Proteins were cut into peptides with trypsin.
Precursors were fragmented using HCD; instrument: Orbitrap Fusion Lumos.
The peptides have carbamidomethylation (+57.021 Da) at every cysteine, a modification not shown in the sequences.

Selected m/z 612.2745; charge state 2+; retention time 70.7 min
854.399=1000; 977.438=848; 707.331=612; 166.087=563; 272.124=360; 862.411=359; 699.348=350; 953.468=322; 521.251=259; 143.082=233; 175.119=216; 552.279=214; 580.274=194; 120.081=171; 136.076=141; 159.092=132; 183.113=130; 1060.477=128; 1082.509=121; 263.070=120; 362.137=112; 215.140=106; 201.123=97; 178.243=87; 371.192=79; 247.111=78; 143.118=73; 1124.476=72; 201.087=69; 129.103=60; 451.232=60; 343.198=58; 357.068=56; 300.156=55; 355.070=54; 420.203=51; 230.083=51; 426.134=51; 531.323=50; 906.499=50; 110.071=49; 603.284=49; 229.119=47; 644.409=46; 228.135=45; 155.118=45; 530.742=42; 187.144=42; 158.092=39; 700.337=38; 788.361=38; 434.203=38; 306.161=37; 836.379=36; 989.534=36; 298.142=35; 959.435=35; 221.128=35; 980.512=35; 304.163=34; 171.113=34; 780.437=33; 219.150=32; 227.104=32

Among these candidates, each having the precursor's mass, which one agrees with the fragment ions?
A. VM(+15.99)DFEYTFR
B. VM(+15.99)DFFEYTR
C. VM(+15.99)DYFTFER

Best fit: C

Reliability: 99%
Peak assignments: 175.119 = y1 | 304.163 = y2 | 451.232 = y3 | 552.279 = y4 | 699.348 = y5 | 862.411 = y6 | 977.438 = y7 | 1124.476 = y8 | 247.111 = b2 | 362.137 = b3 | 158.092 = y1-NH3 | 434.203 = y3-NH3 | 959.435 = y7-H2O | 1060.477 = y8-CH4SO | 183.113 = b2-CH4SO | 298.142 = b3-CH4SO | 580.274 = parent-CH4SO++ | 426.134 = int. M(+15.99)DY | 120.081 = imm F | 136.076 = imm Y
Another precursor seems to contribute: AAEVFWTNMR [z=2] - 143.082 = b2 | 272.124 = b3 | 306.161 = y2 | 371.192 = b4 | 420.203 = y3 | 521.251 = y4 | 707.331 = y5 | 854.399 = y6 | 953.468 = y7 | 1082.509 = y8